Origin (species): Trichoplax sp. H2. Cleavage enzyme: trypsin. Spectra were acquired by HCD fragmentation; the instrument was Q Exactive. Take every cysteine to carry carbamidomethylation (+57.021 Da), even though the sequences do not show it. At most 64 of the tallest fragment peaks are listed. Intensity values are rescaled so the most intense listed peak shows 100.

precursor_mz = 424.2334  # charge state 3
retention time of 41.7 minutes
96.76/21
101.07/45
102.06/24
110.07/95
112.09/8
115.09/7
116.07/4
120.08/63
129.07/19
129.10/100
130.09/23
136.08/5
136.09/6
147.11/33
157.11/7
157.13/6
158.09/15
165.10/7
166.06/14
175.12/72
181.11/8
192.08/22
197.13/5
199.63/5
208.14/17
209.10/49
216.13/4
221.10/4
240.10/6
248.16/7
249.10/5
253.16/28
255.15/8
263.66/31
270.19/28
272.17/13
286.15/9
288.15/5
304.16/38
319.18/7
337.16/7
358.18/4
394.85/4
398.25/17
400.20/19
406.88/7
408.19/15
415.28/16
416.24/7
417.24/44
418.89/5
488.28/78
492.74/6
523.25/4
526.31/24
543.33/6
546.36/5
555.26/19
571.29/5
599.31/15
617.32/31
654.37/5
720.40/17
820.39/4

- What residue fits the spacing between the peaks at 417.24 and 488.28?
  The residue matching the gap of 71.04 is alanine (A), residue mass 71.04.

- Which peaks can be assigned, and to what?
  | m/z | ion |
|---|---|
| 175.12 | y1+ +R |
| 304.16 | y2+ +E |
| 417.24 | y3+ +I |
| 488.28 | y4+ +A |
| 617.32 | y5+ +E |
| 270.19 | b2+ +LR |
| 398.25 | b3+ +Q |
| 199.63 | b3++ |
| 526.31 | b4+ +Q |
| 263.66 | b4++ |
| 654.37 | b5+ +Q |
| 157.11 | y1-H2O+ |
| 158.09 | y1-NH3+ |
| 286.15 | y2-H2O+ |
| 599.31 | y5-H2O+ |
| 492.74 | y8-NH3++ |
| 253.16 | b2-NH3+ |
| 255.15 | b4-NH3++ |
| 319.18 | b5-NH3++ |
| 101.07 | immonium Q |
| 102.06 | immonium E |
| 112.09 | immonium R-NH3 |

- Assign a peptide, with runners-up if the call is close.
  LRQQQEAIER
Confidence: 0.99

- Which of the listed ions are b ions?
  b2, b3, b4 and b5.